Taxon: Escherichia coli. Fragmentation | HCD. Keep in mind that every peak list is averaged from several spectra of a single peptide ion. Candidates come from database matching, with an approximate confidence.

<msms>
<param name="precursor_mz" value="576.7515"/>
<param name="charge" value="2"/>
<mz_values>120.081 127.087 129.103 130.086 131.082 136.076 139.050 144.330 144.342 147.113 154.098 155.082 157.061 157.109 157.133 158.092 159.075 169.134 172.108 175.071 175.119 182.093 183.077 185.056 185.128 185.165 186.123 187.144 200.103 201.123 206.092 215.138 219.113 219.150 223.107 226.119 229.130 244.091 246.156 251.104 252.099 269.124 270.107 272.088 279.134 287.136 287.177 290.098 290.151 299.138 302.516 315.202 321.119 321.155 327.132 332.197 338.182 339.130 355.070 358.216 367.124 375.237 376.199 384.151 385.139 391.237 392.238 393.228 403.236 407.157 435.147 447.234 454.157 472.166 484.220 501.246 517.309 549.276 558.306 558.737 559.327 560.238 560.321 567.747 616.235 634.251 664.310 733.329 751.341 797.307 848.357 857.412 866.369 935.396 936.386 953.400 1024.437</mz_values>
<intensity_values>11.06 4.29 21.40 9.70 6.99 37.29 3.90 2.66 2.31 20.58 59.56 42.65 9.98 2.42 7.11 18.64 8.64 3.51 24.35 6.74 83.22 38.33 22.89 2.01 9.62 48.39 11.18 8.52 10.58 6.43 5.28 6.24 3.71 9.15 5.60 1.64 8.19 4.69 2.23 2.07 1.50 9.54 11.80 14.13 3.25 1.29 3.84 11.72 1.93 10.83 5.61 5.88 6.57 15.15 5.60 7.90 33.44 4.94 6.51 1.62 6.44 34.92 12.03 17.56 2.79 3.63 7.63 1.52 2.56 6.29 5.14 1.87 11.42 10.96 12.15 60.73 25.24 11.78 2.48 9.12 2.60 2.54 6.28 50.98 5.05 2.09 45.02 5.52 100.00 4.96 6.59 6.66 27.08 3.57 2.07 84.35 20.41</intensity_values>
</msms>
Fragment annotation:
y1: 175.119
y2: 338.182
y3: 501.246
y4: 664.310
y5: 751.341
y6: 866.369
y7: 953.400
y8: 1024.437
b2: 200.103
b3: 287.136
y1-H2O: 157.109
y1-NH3: 158.092
y2-NH3: 321.155
y3-NH3: 484.220
y5-H2O: 733.329
y6-H2O: 848.357
y7-H2O: 935.396
b2-H2O: 182.093
b2-NH3: 183.077
b3-H2O: 269.124
b3-NH3: 270.107
b4-H2O: 384.151
b4-NH3: 385.139
b5-NH3: 472.166
b6-H2O: 634.251
b7-H2O: 797.307
a2: 172.108
p-H2O++: 567.747
internal-AS-CO: 131.082
internal-AS: 159.075
internal-SY-CO: 223.107
internal-SY: 251.104
internal-SDS-H2O: 272.088
internal-SDS: 290.098
internal-YY-CO: 299.138
internal-YY: 327.132
Imm-Y: 136.076
y7-H2O M+1: 936.386
Interpretation: QASDSYYYR - 99%
Molecular formula: C51H69N13O18; Calculated mass: 1151.4884 Da; Bond coverage: 8 of 8